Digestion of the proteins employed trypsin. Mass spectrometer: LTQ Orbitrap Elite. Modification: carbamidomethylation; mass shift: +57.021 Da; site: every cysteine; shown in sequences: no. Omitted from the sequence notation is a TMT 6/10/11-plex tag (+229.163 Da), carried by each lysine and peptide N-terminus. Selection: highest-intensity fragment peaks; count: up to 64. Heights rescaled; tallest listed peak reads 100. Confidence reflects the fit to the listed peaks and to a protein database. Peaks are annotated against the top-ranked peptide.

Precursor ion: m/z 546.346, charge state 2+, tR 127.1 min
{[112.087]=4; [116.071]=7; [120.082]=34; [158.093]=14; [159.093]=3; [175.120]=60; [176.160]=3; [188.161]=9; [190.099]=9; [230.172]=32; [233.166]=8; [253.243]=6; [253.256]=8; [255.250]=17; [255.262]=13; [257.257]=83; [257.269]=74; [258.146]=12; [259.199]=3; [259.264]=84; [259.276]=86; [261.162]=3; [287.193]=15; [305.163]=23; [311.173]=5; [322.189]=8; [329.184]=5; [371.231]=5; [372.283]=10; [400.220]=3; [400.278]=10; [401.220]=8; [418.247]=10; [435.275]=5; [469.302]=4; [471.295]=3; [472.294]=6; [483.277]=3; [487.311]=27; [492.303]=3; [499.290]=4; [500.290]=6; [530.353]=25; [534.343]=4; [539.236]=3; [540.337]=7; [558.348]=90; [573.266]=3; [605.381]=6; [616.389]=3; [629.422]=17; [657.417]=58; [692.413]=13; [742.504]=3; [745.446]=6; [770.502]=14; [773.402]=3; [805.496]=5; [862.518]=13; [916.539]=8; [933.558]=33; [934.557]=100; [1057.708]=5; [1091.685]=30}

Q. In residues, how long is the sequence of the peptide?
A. A total of 8 residues.

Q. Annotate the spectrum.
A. 175.120 [y1], 322.189 [y2], 435.275 [y3], 534.343 [y4], 605.381 [y5], 692.413 [y6], 805.496 [y7], 287.193 [b1], 400.278 [b2], 487.311 [b3], 558.348 [b4], 657.417 [b5], 770.502 [b6], 158.093 [y1-NH3], 305.163 [y2-NH3], 418.247 [y3-NH3], 469.302 [b3-H2O], 540.337 [b4-H2O], 259.199 [a1], 372.283 [a2], 530.353 [a4], 629.422 [a5], 742.504 [a6], 1091.685 [parent], 258.146 [int SAV], 371.231 [int ISAV], 112.087 [imm(R-NH3)], 120.082 [imm(F)], 230.172 [intact tag]

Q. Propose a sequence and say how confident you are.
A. GISAVLFR
Probability correct: 99%

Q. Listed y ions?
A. y1, y2, y3, y4, y5, y6 and y7.

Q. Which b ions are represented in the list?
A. b1, b2, b3, b4, b5 and b6.

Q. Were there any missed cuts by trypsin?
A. No.